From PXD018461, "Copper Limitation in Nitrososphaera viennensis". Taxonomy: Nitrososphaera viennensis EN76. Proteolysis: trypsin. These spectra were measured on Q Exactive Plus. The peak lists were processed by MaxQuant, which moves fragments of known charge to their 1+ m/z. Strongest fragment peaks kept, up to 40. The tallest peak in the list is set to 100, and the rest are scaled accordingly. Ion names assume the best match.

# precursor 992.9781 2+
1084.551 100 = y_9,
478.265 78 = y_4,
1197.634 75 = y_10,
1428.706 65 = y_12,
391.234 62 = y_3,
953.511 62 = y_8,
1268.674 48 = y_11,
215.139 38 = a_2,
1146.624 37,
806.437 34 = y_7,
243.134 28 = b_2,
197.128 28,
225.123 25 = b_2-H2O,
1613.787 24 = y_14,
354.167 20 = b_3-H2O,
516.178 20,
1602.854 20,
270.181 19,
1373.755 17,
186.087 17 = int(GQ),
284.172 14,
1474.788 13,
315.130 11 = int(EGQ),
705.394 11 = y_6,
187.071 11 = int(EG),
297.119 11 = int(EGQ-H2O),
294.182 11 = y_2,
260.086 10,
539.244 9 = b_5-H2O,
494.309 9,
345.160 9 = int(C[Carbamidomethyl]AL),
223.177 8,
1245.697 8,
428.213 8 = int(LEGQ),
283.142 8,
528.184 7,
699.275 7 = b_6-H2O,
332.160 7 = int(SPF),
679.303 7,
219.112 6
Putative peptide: ELEGQC[Carbamidomethyl]ALMFTNISPFK
Confidence: high
Molecular formula: C88H137N21O27S2 | Precursor mass error: -0.9 ppm | Protein's organism: Nitrososphaera viennensis | Order taken from the database: E1-L2, G4-Q5, N12-I13, F16-K17